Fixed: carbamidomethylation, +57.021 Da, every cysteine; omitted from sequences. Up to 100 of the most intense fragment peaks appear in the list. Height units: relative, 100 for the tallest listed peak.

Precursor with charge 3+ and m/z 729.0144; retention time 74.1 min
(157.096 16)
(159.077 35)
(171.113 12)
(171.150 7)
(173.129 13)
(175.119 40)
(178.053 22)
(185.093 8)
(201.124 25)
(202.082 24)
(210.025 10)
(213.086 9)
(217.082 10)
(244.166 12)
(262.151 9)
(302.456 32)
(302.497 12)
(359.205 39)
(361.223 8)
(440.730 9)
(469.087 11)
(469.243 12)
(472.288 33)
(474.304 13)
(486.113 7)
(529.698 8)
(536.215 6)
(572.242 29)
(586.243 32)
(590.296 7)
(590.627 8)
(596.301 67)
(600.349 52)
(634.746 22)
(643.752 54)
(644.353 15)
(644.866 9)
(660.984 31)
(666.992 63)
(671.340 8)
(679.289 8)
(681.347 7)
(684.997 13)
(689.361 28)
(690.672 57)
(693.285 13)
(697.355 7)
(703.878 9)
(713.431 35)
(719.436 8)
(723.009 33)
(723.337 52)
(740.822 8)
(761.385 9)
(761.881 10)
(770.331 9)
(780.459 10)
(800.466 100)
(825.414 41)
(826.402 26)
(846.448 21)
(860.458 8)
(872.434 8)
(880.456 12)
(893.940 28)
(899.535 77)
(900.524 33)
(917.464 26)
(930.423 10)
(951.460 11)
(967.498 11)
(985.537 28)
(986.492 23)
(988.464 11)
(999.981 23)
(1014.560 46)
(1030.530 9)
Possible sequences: {"DAPDHQELNLDVSLQLPSR and a potassium ion in place of a proton (+37.956 Da), position not fixed by the fragments": "90%"}
Source protein: Complement C3 (C3, P01024)
Neutral mass: 2184.021 Da
Fragment assignments: 157.096 -> int. PS-CO, 159.077 -> a2, 173.129 -> int. SL-CO, 175.119 -> y1, 185.093 -> int. PS, 201.124 -> int. SL, 213.086 -> int. PD, 262.151 -> y2, 359.205 -> y3, 472.288 -> y4, 529.698 -> b9^2, 536.215 -> b5, 586.243 -> b10^2, 600.349 -> y5, 634.746 -> b11-H2O^2, 643.752 -> b11^2, 666.992 -> y17^3, 690.672 -> y18^3, 693.285 -> b12^2, 713.431 -> y6, 723.009 -> prec-H2O^3, 723.337 -> prec-NH3^3, 761.385 -> y13^2, 761.881 -> y13^2 M+1, 800.466 -> y7, 825.414 -> y14^2, 893.940 -> y15^2, 899.535 -> y8, 951.460 -> y16^2, 999.981 -> y17^2, 1014.560 -> y9

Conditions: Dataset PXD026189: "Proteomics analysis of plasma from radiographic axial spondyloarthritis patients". Taxonomy: Homo sapiens. The sample: material: depleted plasma; treatment: adalimumab; clinical group: axial spondyloarthritis, responder. The peptides result from digestion with trypsin. Acquired on Q Exactive HF.